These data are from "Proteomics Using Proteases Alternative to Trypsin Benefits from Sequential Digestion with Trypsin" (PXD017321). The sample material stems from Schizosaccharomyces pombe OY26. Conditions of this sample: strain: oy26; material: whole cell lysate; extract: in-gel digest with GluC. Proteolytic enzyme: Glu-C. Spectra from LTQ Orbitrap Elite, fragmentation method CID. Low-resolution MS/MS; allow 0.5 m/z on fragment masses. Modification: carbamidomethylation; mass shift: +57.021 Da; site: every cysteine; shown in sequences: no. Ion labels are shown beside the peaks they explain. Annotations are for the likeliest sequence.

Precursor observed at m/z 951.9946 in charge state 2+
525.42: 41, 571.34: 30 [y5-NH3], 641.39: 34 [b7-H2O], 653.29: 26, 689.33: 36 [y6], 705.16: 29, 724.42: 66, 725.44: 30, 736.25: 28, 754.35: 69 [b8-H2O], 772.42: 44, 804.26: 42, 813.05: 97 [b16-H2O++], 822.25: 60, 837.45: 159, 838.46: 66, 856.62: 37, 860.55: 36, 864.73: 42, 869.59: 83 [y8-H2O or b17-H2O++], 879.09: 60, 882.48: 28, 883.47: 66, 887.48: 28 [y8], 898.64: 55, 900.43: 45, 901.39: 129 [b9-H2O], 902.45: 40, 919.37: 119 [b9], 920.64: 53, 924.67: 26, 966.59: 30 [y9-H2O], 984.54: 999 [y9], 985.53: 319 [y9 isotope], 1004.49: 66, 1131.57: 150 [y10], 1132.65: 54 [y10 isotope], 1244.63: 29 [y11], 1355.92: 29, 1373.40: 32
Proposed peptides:
1. SAGDSIQLFPPTTKQAIE: very likely, 90%
Theoretical neutral mass: 1901.9735 Da
Precursor mass error: +0.6 ppm
Share of listed intensity explained: 65%
Backbone bonds with an ion: 5 of 17
Source protein: Zuotin (zuo1, Q9Y7I8)
Residues: 2-19
Taxon: Schizosaccharomyces pombe
Order not fixed by the main ion series: S1-Q7, P11-T12, T13-E18